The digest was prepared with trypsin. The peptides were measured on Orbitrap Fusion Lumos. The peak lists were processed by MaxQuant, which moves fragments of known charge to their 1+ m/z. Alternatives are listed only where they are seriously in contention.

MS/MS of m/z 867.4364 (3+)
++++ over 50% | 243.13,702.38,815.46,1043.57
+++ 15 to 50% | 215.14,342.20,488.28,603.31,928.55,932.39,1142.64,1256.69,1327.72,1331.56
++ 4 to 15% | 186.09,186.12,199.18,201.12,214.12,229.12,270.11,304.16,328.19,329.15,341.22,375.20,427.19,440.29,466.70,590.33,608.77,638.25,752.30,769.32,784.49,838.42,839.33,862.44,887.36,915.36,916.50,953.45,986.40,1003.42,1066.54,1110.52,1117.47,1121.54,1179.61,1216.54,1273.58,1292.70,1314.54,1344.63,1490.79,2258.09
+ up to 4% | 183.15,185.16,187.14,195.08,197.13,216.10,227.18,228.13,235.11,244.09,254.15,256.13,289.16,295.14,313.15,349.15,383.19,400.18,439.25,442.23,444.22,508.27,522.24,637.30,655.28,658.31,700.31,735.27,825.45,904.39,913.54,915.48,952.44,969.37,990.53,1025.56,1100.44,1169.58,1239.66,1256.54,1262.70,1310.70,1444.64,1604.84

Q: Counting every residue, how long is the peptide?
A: The peptide is 24 residues long.

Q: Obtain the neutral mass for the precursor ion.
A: Neutral mass = 3 × (m/z − 1.00728) = 2599.287 Da.

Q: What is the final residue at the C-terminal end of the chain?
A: Arginine (R).

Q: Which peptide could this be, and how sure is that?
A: IEVPGGTNNNNYANVDLIVDIAER 99%

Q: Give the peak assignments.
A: 1043.57 y9; 243.13 b2; 702.38 y6; 815.46 y7; 928.55 y8; 1256.69 y11; 488.28 y4; 1327.72 y12; 603.31 y5; 342.20 b3; 1142.64 y10; 215.14 a2; 375.20 y3; 186.12 int NV-CO; 1110.52 b11; 201.12 int EV-CO; 329.15 int NVD; 1490.79 y13; 1344.63 b13; 214.12 int NV; 1273.58 b12; 186.09 int AN; 1121.54 y21-NH3²⁺; 199.18 int LI-CO; 304.16 y2; 427.19 int PGGTN; 229.12 int EV; 328.19 int VDL; 197.13 int VP; 235.11 int YA; 254.15 int VPG; 1604.84 y14; 1310.70 y12-NH3; 1239.66 y11-NH3; 227.18 int LI; 400.18 int ANVD; 383.19 int EVPG; 1025.56 y9-H2O; 349.15 int NYA; 216.10 int TN; 313.15 int PGGT; 439.25 b4; 442.23 int NVDL